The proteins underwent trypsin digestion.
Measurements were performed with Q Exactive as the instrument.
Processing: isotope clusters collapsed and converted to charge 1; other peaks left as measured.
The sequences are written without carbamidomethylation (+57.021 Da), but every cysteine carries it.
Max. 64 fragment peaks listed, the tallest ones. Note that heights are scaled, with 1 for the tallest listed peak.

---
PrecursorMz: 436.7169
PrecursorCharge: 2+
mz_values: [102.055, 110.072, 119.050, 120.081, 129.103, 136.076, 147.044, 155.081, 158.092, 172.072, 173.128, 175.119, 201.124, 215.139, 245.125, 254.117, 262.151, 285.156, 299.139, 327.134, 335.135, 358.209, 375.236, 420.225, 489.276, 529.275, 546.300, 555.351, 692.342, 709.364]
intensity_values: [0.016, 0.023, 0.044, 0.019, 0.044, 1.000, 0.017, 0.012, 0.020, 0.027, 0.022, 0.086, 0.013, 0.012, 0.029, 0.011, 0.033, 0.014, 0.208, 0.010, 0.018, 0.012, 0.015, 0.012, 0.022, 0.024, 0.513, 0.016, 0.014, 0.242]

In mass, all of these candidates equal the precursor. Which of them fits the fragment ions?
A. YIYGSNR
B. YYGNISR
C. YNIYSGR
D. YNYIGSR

B - YYGNISR.

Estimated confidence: 99%
Fragment annotation:
- y1, 175.119
- y2, 262.151
- y3, 375.236
- y4, 489.276
- y5, 546.300
- y6, 709.364
- b2, 327.134
- y1-NH3, 158.092
- y2-NH3, 245.125
- y3-NH3, 358.209
- y5-NH3, 529.275
- y6-NH3, 692.342
- a2, 299.139
- internal-GN, 172.072
- internal-IS-CO, 173.128
- internal-IS, 201.124
- internal-GNI, 285.156
- internal-YGN, 335.135
- imm Y, 136.076